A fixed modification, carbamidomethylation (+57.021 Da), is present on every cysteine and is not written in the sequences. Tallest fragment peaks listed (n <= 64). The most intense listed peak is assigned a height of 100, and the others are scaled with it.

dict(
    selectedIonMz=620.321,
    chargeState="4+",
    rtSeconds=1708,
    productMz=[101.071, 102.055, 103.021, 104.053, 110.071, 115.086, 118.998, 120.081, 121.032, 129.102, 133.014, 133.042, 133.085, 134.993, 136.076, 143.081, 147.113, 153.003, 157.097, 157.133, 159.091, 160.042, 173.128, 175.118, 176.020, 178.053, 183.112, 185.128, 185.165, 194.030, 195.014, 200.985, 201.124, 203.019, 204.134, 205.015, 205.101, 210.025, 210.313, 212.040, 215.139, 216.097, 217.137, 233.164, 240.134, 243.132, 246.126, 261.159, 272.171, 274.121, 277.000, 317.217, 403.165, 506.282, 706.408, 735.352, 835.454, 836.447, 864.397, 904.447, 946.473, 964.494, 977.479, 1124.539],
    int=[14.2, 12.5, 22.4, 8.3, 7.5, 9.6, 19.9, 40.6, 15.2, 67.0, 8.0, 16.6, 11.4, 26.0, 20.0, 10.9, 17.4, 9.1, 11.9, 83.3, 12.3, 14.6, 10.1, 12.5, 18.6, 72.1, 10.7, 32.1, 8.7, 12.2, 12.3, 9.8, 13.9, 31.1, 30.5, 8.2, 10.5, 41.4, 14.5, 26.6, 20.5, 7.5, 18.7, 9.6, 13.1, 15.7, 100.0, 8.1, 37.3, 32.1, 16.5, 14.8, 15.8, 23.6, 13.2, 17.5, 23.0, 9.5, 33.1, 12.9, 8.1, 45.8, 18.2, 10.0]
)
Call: ALIEKVGIEDASQFIEDNPHPR - 90%
Chemical formula: C109H172N30O36; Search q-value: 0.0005; Taxon: Mus musculus; Measured neutral mass: 2477.255 Da; Residues the ladder does not order: A1-L2, I3-Q13, D17-N18, P19-H20
Ions assigned:
101.071  Imm-Q
102.055  Imm-E
110.071  Imm-H
120.081  Imm-F
157.133  a2
175.118  y1
185.128  b2
272.171  y2
506.282  y4
735.352  y6
864.397  y7
977.479  y8
1124.539  y9
Probably co-isolated: CLEEFELLGK [z=2] - y1 147.113, y2 204.134, b2 274.121, y3 317.217, b3 403.165, y6 706.408, y7 835.454, y8 964.494

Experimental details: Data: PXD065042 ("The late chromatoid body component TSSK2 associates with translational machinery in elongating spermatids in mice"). Sample: Mus musculus. Sample details: strain: C57BL/6; material: testis lysate; treatment: anti-TSSK2 immunoprecipitation; extract: co-immunoprecipitation on Protein G beads. The protein sample was treated with trypsin for digestion. Acquisition: HCD on Q Exactive HF.